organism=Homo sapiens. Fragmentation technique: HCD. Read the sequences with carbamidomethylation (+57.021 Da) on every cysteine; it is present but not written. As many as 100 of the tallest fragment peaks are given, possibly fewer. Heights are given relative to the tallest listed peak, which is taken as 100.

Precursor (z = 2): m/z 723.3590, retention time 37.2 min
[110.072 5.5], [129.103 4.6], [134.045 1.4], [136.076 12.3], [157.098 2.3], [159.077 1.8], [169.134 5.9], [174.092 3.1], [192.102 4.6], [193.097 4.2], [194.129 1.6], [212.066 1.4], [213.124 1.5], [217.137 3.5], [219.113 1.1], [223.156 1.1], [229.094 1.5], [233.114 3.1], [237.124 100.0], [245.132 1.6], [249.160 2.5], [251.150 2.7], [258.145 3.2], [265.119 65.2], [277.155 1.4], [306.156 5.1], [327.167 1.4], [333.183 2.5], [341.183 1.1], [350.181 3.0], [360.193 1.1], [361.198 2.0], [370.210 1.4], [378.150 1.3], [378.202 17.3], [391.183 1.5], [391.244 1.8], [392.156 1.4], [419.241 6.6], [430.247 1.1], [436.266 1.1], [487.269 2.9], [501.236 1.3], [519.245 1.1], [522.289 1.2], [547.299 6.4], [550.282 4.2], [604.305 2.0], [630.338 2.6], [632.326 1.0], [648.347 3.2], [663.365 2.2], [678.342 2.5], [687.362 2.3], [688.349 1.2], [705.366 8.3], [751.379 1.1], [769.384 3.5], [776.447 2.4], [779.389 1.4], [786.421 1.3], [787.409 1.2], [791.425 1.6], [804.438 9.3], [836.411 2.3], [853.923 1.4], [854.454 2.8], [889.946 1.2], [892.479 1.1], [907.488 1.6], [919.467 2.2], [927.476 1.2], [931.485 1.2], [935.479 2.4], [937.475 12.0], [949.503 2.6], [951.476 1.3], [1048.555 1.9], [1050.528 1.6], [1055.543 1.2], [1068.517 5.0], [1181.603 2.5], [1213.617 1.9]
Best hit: TYIMPAHLQTGVD (confidence 0.99)
Mods: none; Molecular formula: C64H100N16O20S; Calculated mass: 1444.7021 Da; Mass error: +1.0 ppm; Matched intensity: 72%; Cleavages seen: 9 of 12; Residues the ladder does not order: T1-Y2, P5-A6, T10-G11
Identified fragments:
- 110.072: H immonium
- 129.103: int(GV-CO)
- 134.045: y_1
- 136.076: Y immonium
- 157.098: int(GV)
- 159.077: int(TG)
- 217.137: int(IM-CO)
- 223.156: int(HL-CO)
- 233.114: y_2
- 237.124: a_2
- 245.132: int(IM)
- 249.160: int(YI-CO)
- 251.150: int(HL)
- 258.145: int(TGV)
- 265.119: b_2
- 277.155: int(YI)
- 306.156: int(PAH)
- 360.193: b_3-H2O
- 378.202: b_3
- 391.183: y_4
- 419.241: int(PAHL)
- 501.236: y_5-H2O
- 519.245: y_5
- 547.299: int(PAHLQ)
- 632.326: y_6
- 648.347: int(PAHLQT)
- 751.379: y_7-H2O
- 769.384: y_7
- 919.467: y_9-H2O
- 927.476: b_8
- 937.475: y_9
- 1055.543: b_9
- 1068.517: y_10
- 1181.603: y_11
- 1213.617: b_11